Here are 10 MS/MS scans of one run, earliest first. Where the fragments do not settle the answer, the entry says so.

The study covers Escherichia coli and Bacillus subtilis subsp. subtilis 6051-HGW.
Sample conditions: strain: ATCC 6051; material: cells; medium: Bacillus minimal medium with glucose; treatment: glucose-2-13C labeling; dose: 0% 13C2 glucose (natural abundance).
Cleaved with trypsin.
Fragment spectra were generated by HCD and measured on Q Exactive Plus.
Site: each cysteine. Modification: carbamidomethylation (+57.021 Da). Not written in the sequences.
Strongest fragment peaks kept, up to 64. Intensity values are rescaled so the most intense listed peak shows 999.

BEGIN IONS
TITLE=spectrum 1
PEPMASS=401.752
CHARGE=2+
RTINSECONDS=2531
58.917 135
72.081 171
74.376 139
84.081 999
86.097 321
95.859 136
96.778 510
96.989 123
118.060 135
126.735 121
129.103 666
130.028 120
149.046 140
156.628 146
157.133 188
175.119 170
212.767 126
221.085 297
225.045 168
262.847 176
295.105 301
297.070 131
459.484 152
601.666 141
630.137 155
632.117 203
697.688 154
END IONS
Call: KMAILAR
ID confidence: 60%
Also possible: -
Observed mass: 801.489 Da
Fragment ions: 175.119 (y1); 84.081 (imm(K-NH3)); 86.097 (imm(L/I))

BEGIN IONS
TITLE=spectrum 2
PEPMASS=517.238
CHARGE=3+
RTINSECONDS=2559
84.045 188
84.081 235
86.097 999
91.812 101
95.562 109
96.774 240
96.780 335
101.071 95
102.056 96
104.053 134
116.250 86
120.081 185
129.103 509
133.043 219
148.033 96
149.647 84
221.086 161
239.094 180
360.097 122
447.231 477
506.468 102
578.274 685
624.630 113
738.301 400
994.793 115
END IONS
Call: FTHQGQICMSANR
ID confidence: 90%
Also possible: -
Bonds covered: 3 of 12
Observed mass: 1548.692 Da
Fragment ions: 447.231 (y4); 578.274 (y5); 738.301 (y6); 84.045 (imm(Q-NH3)); 86.097 (imm(L/I)); 101.071 (imm(Q)); 104.053 (imm(M)); 120.081 (imm(F)); 133.043 (imm(C(cam)))

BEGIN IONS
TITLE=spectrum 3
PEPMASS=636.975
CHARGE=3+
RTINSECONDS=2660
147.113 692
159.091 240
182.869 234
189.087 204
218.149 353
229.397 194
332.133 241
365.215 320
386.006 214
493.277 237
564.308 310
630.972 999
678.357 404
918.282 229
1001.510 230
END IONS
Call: ESGEKKEQEWNAQFAK
ID confidence: 90%
Also possible: -
Bonds covered: 6 of 15
Observed mass: 1907.903 Da
Fragment ions: 147.113 (y1); 218.149 (y2); 365.215 (y3); 493.277 (y4); 564.308 (y5); 678.357 (y6); 189.087 (a2); 630.972 (prec-H2O 3+); 159.091 (imm(W))

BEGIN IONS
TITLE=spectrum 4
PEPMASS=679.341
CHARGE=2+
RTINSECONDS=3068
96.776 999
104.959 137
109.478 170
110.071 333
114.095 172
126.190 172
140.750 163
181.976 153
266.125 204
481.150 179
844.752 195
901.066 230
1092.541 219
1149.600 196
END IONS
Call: HQLSLPEDYQK
ID confidence: 60%
Also possible: -
Observed mass: 1356.667 Da
Fragment ions: 1092.541 (y9); 266.125 (b2); 110.071 (imm(H))

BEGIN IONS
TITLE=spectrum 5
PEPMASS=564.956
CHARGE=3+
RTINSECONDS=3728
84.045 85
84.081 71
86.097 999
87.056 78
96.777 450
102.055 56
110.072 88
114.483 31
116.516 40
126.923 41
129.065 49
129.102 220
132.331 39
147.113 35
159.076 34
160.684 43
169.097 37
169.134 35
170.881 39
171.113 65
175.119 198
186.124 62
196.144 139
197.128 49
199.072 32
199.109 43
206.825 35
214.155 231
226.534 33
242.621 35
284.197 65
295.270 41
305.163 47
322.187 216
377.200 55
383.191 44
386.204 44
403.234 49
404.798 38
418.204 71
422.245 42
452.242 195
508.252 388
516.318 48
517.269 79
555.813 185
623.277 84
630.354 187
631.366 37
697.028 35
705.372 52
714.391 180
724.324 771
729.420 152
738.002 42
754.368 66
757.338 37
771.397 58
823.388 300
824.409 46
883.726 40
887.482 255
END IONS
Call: QKETGLNVVTDGEFR
ID confidence: 99%
Also possible: -
Bonds covered: 8 of 14
Observed mass: 1691.846 Da
Fragment ions: 175.119 (y1); 322.187 (y2); 508.252 (y4); 623.277 (y5); 724.324 (y6); 823.388 (y7); 386.204 (b3); 771.397 (b7); 305.163 (y2-NH3); 754.368 (b7-NH3); 377.200 (b7-H2O 2+); 159.076 (TG internal); 171.113 (GL internal); 84.045 (imm(E-H2O)); 84.081 (imm(K-NH3)); 86.097 (imm(L/I)); 87.056 (imm(N)); 102.055 (imm(E))

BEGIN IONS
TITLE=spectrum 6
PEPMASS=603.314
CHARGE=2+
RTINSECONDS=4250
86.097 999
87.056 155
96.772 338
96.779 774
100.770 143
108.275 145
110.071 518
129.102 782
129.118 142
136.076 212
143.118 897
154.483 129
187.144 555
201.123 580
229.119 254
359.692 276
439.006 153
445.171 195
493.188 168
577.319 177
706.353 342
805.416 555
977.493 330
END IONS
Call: VETAVESLMAR
ID confidence: 90%
Also possible: -
Bonds covered: 4 of 10
Observed mass: 1204.613 Da
Fragment ions: 577.319 (y5); 706.353 (y6); 805.416 (y7); 977.493 (y9); 229.119 (b2); 201.123 (a2); 86.097 (imm(L/I))

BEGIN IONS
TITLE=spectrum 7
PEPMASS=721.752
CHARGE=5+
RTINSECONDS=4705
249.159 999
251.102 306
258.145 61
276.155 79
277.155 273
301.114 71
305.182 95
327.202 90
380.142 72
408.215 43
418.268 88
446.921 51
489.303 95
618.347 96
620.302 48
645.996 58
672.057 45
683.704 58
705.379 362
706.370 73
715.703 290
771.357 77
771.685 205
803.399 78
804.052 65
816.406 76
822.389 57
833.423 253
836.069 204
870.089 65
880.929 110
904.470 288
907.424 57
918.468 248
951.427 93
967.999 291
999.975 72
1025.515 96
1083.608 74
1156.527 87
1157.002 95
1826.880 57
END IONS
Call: YLGDQIDIHAGGQDLTFPHHENEIAQSEALTGK
ID confidence: 90%
Also possible: -
Bonds covered: 10 of 32
Observed mass: 3603.724 Da
Fragment ions: 305.182 (y3); 418.268 (y4); 489.303 (y5); 618.347 (y6); 705.379 (y7); 833.423 (y8); 904.470 (y9); 880.929 (y16 2+); 277.155 (b2); 918.468 (b8); 816.406 (y8-NH3); 408.215 (y8-H2O 2+); 1826.880 (b17-H2O); 249.159 (a2); 301.114 (GDQ internal)

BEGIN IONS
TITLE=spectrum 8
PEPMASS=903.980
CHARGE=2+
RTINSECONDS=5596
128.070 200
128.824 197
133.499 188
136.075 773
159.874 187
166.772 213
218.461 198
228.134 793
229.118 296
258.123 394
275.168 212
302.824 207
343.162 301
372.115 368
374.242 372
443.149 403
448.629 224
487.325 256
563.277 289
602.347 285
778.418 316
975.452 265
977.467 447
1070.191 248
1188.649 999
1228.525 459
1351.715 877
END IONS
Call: LDVQYGDITSIDIVQK
ID confidence: 90%
Also possible: -
Bonds covered: 7 of 15
Observed mass: 1805.945 Da
Fragment ions: 275.168 (y2); 374.242 (y3); 487.325 (y4); 602.347 (y5); 1188.649 (y11); 1351.715 (y12); 229.118 (b2); 228.134 (VQ internal); 343.162 (DVQ internal); 136.075 (imm(Y))

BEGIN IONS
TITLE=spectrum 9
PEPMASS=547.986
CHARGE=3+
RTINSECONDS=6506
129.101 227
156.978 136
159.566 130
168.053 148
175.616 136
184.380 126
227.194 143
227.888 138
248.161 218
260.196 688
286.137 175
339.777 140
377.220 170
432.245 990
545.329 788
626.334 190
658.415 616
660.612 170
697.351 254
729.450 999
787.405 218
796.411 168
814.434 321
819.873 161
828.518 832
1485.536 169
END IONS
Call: QIVESSAVVAILGDLK
ID confidence: 90%
Also possible: -
Bonds covered: 6 of 15
Observed mass: 1640.936 Da
Fragment ions: 260.196 (y2); 432.245 (y4); 545.329 (y5); 658.415 (y6); 729.450 (y7); 828.518 (y8); 814.434 (b8); 129.101 (y1-H2O); 697.351 (b7-H2O); 286.137 (LGD internal)

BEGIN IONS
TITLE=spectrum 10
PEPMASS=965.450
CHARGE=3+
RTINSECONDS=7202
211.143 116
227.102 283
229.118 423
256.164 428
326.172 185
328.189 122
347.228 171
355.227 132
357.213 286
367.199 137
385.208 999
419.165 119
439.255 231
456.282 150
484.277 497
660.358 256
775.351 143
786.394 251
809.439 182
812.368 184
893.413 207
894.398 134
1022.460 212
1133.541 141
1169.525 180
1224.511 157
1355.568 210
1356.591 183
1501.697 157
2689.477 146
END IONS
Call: GVVEVPEVLEEDMIDAFEGCP(ox)TDSIK
ID confidence: 65%
Also possible: GVVEVPEVLEEDM(ox)IDAFEGCPTDSIK (prob. 25%)
The peaks do not settle the modification site.
Observed mass: 2893.328 Da
Fragment ions, taking the likeliest candidate: 347.228 (y3); 893.413 (y8); 1022.460 (y9); 1169.525 (y10); 1355.568 (y12); 256.164 (b3); 385.208 (b4); 484.277 (b5); 809.439 (b8); 367.199 (b4-H2O); 357.213 (a4); 456.282 (a5); 227.102 (PE internal); 229.118 (VE internal); 326.172 (EVP internal); 328.189 (VVE internal); 439.255 (PEVL internal)